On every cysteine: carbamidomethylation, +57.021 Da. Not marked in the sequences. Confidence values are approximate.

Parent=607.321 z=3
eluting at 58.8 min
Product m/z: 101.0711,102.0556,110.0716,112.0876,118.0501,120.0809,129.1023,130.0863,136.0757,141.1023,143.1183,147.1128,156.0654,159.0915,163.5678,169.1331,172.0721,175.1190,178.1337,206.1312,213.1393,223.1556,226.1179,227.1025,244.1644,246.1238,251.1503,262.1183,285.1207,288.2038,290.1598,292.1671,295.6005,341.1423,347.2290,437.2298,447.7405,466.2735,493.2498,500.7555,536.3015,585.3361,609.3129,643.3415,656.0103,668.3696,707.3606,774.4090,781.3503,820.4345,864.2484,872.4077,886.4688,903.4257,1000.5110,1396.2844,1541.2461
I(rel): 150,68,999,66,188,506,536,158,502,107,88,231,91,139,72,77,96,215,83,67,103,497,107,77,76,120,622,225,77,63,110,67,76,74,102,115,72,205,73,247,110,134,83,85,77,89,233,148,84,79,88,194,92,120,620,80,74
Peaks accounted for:
| m/z | ion |
|---|---|
| 110.0716 | immonium H |
| 251.1503 | b2 |
| 1000.5110 | y8 |
| 129.1023 | y1-H2O |
| 223.1556 | a2 |
| 500.7555 | y8²⁺ |
| 707.3606 | b6 |
| 147.1128 | y1 |
| 130.0863 | y1-NH3 |
| 774.4090 | y6 |
| 159.0915 | immonium W |
| 437.2298 | b3 |
| 536.3015 | b4 |
| 172.0721 | GN internal |
| 643.3415 | y5-NH3 |
| 227.1025 | PE internal |
| 102.0556 | immonium E |
| 112.0876 | immonium R-NH3 |
Peptide call: HLWVGNLPENVREEK
Confidence: 99%
Next best: none found
Molecular formula: C81H126N24O24
Bonds covered: 7 of 14
Protein: Msx2-interacting protein (SPEN, Q96T58)
Protein positions: 7-21
Organism: Homo sapiens
Precursor neutral mass: 1818.941 Da
Order not shown by the fragments: H1-L2, G5-N6, P8-E9, N10-E14

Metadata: Organisms in this study: Escherichia coli and Homo sapiens. Sample details: strain: HEK-293; material: cells; method: Q Exactive, data-dependent HCD, unlabeled. The protein sample was treated with trypsin for digestion. MS/MS fragmentation: HCD.